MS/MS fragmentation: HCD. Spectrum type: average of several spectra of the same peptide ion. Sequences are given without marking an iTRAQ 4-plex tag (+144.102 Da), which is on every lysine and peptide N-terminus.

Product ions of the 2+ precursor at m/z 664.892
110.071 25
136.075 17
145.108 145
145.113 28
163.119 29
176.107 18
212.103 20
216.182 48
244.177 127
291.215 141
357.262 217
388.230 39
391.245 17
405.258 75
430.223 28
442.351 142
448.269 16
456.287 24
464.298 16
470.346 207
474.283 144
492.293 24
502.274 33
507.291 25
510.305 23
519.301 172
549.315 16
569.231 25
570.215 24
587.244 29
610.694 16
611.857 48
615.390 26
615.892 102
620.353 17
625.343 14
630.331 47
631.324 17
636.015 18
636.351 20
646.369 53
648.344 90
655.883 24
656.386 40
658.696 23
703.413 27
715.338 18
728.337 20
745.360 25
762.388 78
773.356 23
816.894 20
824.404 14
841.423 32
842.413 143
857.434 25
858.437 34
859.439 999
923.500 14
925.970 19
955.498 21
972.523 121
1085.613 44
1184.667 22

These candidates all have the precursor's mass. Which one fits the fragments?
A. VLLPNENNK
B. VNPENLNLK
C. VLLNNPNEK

Choice A, VLLPNENNK. Match counts for b and y ions: 12 for A, 3 for B and 8 for C.

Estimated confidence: very strong
Marked peaks:
ion	m/z
intact tag	145.11
int(PN)	212.10
a1	216.18
b1	244.18
y1	291.22
b2	357.26
y2-NH3	388.23
y2	405.26
y6 2+	430.22
a3	442.35
b3	470.35
y3-NH3	502.27
y3	519.30
int(PNENN)	569.23
y4-H2O	630.33
y4-H2O isotope	631.32
y4	648.34
p-H2O 2+	655.88
p-NH3 2+	656.39
y5-NH3	745.36
y5	762.39
y6-H2O	841.42
y6-NH3	842.41
y6	859.44
y7-NH3	955.50
y7	972.52
y8	1085.61